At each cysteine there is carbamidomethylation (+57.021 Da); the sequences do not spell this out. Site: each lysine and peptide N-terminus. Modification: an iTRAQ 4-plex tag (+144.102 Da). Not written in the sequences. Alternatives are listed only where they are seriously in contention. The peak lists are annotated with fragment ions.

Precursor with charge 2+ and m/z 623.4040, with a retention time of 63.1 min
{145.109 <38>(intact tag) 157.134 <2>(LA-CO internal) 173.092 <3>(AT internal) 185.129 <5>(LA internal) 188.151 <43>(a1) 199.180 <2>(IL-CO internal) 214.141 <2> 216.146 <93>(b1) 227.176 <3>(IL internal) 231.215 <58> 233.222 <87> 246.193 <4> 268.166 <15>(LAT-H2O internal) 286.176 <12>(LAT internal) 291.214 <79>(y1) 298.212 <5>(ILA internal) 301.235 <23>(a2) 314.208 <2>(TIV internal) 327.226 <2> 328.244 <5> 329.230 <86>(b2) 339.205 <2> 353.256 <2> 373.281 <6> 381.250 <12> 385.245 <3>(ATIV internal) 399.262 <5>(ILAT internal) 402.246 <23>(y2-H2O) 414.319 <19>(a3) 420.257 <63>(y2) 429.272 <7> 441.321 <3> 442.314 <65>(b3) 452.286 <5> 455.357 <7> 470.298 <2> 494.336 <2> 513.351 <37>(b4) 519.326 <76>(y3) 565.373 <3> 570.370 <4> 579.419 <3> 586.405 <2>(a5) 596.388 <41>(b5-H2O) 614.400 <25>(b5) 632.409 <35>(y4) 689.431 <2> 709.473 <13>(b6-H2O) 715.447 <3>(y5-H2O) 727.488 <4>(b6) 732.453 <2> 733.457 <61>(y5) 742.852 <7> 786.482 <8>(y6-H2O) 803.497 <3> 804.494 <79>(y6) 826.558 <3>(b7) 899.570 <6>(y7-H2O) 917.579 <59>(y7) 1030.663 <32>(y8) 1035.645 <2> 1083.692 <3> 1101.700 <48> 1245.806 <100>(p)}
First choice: AILATIVEK
Conf.: 0.99
Elemental formula: C52[13C]6H104N12[15N]2O15 | Calculated mass: 1244.7948 Da | Mass error: -1.1 ppm | Share of listed intensity explained: 81% | Source protein: TraM (ESCNG_190002, D5K9J3) | Position in protein: 7-15 | Protein's organism: Neisseria gonorrhoeae | Neutral mass: 1244.793 Da | Order not fixed by the main ion series: none

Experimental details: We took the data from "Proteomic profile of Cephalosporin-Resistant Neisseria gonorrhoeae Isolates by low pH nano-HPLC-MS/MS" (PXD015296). The sample was taken from Neisseria gonorrhoeae. The study compares the whole-cell proteomes of three extended-spectrum cephalosporin-resistant Neisseria gonorrhoeae clinical isolates with the susceptible reference strain ATCC 49226 to explore resistance mechanisms. All four strains were labelled with iTRAQ 4plex, mixed, and fractionated by high-pH reversed-phase chromatography before low-pH nano-LC-MS/MS. Sample conditions: material: cells; medium: GC agar; time: 20 h growth; extract: whole-cell lysate, tryptic peptides; itraq channels: reference strain ATCC 49226 (114) and three cephalosporin-resistant clinical isolates (115, 116, 117). Enzymatic digestion was performed using trypsin. The mass spectrometer used for acquisition was Q Exactive.